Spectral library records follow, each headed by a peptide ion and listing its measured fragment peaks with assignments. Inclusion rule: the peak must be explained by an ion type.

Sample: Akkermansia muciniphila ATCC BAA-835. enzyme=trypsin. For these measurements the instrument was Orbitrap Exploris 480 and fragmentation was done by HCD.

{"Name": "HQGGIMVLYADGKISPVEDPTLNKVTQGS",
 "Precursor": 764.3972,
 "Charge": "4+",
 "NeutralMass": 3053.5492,
 "masses": [102.055,106.050,110.071,136.076,163.072,266.125,310.177,493.257,522.790,624.292,723.362,733.389,785.900,836.446,846.463,926.499,947.500,948.500,999.517,1006.003,1044.572,1096.052,1185.578],
 "heights": [3516,1950,4048,10000,2210,2868,2360,2181,4824,5152,9155,4401,4738,7950,2193,7111,1957,2838,2033,7056,3113,1905,2345],
 "assignment": ["imm. E","y1","imm. H","imm. Y","y2","b2","y6²⁺","b5","y10²⁺","b6","b7","y7","b15²⁺","b8","y8","y18-H2O²⁺","y9","b18²⁺","b9","b19²⁺","y10","b21-H2O²⁺","b11"]}
Est. probability: 99%

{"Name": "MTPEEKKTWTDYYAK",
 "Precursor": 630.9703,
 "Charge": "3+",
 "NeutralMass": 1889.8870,
 "masses": [104.053,129.102,130.086,136.076,147.113,159.092,199.108,200.142,205.101,218.150,227.102,233.095,240.134,257.199,258.146,288.136,328.151,356.145,381.213,386.241,484.241,544.277,553.607,587.289,612.336,624.967,652.336,659.302,707.850,713.382,716.858,760.352,772.375,781.381,820.903,821.403,829.907,871.426,880.433,946.431,1029.476,1047.479,1157.566,1175.575,1303.679],
 "heights": [1711,2058,740,584,1510,310,852,174,5220,1189,1149,2878,674,186,276,209,197,1200,749,161,780,1549,10000,933,765,634,763,664,942,491,1348,1665,801,1543,756,875,9785,300,1158,1042,311,1980,169,1138,372],
 "assignment": ["imm. M","y1-H2O","y1-NH3","imm. Y","y1","imm. W","int(TP)","y2-H2O","a2","y2","int(PE)","b2","int(EK-H2O)","int(KK)","int(EK)","int(TW)","int(TPE)","int(PEE)","y3","int(EKK)","int(PEEK)","y4","y13³⁺","y14³⁺","int(PEEKK)","prec-H2O³⁺","y10²⁺","y5","y11-H2O²⁺","int(PEEKKT)","y11²⁺","y6","y12-H2O²⁺","y12²⁺","y13-H2O²⁺","y13-H2O²⁺ isotope","y13²⁺","y14-H2O²⁺","y14²⁺","y7","y8-H2O","y8","y9-H2O","y9","y10"]}
Est. probability: 99%

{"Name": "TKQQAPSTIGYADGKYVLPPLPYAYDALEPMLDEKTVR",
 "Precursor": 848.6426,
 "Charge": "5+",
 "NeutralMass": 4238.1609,
 "masses": [102.055,136.075,175.119,233.128,261.123,308.197,332.160,350.134,469.246,495.225,540.276,544.792,557.305,600.308,609.315,632.373,641.339,665.855,666.354,671.001,671.334,673.691,701.375,747.401,758.890,773.398,840.419,842.438,855.429,860.485,875.939,876.440,904.964,955.517,957.478,961.505,1005.997,1006.497,1012.542,1058.553,1088.577,1111.073,1115.108,1115.601,1159.598,1217.618,1330.706,1401.751],
 "heights": [599,1592,729,2443,2019,2861,2136,687,480,648,603,4529,2012,803,508,970,487,544,597,5366,7354,529,989,2146,1343,2534,2450,949,1438,1091,2556,3171,3005,1514,1674,7231,6841,10000,674,547,8057,956,3643,5972,1473,2118,783,635],
 "assignment": ["imm. E","imm. Y","y1","int(PY-CO)","int(PY)","int(LPP)","int(PYA)","int(YAD)","b4-NH3","int(PYAY)","b5-NH3","y9²⁺","b5","y10-H2O²⁺","y10²⁺","y5","b18³⁺","y11²⁺","y11²⁺ isotope","y17³⁺","y17³⁺ isotope","b19³⁺","y12²⁺","y6","y13²⁺","y20³⁺","y14²⁺","b8","b16²⁺","y7","y15²⁺","y15²⁺ isotope","b17²⁺","b9","y16²⁺","b18²⁺","y17²⁺","y17²⁺ isotope","b10","b20²⁺","y9","y19²⁺","b21²⁺","b21²⁺ isotope","y20²⁺","y10","y11","y12"]}
Est. probability: 99%

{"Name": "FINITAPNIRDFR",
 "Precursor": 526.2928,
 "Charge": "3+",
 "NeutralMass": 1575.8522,
 "masses": [112.087,120.081,141.102,158.093,169.097,175.119,187.143,197.128,200.139,215.139,228.134,233.165,261.160,305.161,311.171,322.187,329.181,375.202,437.216,450.736,459.252,486.257,494.769,536.783,545.293,593.318,596.315,601.835,649.851,650.345,658.856,706.887,715.398,803.413,900.471,917.495,971.500,988.538,1072.557,1089.582],
 "heights": [115,5518,263,108,210,630,187,112,1587,103,895,5791,1288,205,206,7979,170,1154,114,529,776,137,1087,155,4124,117,271,2183,175,1189,10000,291,741,176,781,456,268,184,563,308],
 "assignment": ["imm. R-NH3","imm. F","int(AP-CO)","y1-NH3","int(AP)","y1","int(IT-CO)","int(IT-H2O)","int(IN-CO)","int(IT)","int(IN)","a2","b2","y2-NH3","int(NIT-H2O)","y2","int(NIT)","b3","y3","y7-NH3²⁺","y7²⁺","y8-NH3²⁺","y8²⁺","y9-NH3²⁺","y9²⁺","y4","int(PNIRD)","y10²⁺","y11-H2O²⁺","y11-NH3²⁺","y11²⁺","y12-NH3²⁺","y12²⁺","y6-NH3","y7-NH3","y7","y8-NH3","y8","y9-NH3","y9"]}
Est. probability: 99%